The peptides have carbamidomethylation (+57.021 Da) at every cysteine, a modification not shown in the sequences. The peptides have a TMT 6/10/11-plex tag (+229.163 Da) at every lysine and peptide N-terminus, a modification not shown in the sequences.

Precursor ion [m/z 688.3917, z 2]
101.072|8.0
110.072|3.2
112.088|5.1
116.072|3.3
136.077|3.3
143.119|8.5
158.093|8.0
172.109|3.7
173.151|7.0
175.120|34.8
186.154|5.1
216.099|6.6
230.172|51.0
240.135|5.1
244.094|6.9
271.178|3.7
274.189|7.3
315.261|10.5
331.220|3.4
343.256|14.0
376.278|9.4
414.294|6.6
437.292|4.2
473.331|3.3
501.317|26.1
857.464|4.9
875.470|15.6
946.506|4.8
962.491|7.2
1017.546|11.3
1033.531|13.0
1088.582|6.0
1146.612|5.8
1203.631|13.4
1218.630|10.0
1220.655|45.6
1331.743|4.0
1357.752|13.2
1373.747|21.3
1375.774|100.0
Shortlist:
1. LAGTTSDAAAIR (confidence 0.99)
Mods: only the fixed ones
Formula: C55[13C]4H103N16[15N]O20
Calculated mass: 1374.7670 Da
Mass error: +1.4 ppm
Explained intensity: 62%
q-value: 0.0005
Peak assignments: 112.088: imm. R-NH3, 158.093: y1-NH3, 175.120: y1, 230.172: cleaved tag, 271.178: y2-NH3, 315.261: a1, 343.256: b1, 414.294: b2, 501.317: y5, 857.464: b7-H2O, 875.470: b7, 946.506: b8, 962.491: y10, 1017.546: b9, 1033.531: y11, 1088.582: b10, 1375.774: p

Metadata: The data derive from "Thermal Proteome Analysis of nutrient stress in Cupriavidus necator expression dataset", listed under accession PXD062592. Sampled organism(s): Cupriavidus necator H16. The study examines how Cupriavidus necator H16 responds to nitrogen limitation, which induces PHA bioplastic production. Cells were grown 48 h in minimal gluconate medium with full or limited ammonium. They were compared by expression proteomics and by TMT-labelled thermal proteome profiling of intact cells across a heat gradient. Experimental condition: strain: H16; material: cells. Proteins were cut into peptides with trypsin. Instrument used: Q Exactive. Processing: isotope clusters collapsed and converted to charge 1; other peaks left as measured.